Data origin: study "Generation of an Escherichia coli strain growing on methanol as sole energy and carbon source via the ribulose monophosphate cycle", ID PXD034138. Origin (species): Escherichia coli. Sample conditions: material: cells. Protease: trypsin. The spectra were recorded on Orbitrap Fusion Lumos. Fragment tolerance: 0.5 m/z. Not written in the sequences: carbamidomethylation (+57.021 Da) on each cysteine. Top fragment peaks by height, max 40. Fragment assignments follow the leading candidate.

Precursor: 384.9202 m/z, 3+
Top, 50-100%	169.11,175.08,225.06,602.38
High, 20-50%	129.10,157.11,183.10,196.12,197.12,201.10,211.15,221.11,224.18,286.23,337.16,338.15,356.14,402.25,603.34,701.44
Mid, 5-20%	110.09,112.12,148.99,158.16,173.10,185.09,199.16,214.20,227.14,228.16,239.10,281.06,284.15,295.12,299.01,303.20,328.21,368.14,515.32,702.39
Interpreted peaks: [(602.38, "y5"), (225.06, "b2-17"), (175.08, "y1"), (337.16, "b3-18"), (701.44, "y6"), (402.25, "y3"), (603.34, "y5 13C"), (157.11, "y1-18"), (303.20, "y2"), (214.20, "a2"), (515.32, "y4"), (702.39, "y6 13C")]
Sequences that fit:
#1 QLLPVSLVKR, probability 99%
Formula: C53H97N15O13; Share of listed intensity explained: 42%; Bonds covered: 6 of 9; Specificity: one end was not made by the enzyme